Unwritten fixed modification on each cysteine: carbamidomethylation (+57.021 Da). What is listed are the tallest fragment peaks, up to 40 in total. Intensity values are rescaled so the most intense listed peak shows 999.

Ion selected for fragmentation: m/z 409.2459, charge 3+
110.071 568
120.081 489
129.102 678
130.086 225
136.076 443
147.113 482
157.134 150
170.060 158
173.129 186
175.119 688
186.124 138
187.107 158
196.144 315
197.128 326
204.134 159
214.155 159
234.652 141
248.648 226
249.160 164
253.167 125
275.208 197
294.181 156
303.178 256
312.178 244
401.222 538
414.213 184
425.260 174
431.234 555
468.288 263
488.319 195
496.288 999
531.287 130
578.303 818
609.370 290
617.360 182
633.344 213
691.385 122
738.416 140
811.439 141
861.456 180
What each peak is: 147.113 y1 +K | 275.208 y2 +K | 488.319 y4 +NV | 617.360 y5 +E | 496.288 b4 | 248.648 b4²⁺ | 609.370 b5 +I | 738.416 b6 +E | 129.102 y1-H2O | 130.086 y1-NH3 | 175.119 b3-H2O²⁺
Likeliest peptide: (+26.02)-LRAEIENVKK [0.25]; alternatively something else [0.75]

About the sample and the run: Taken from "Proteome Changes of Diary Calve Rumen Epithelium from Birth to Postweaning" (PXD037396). Organism: Bos taurus. The sample: strain: Holstein; material: rumen epithelium. Proteins were cut into peptides with trypsin. Fragmentation by HCD; spectra measured on Q Exactive HF.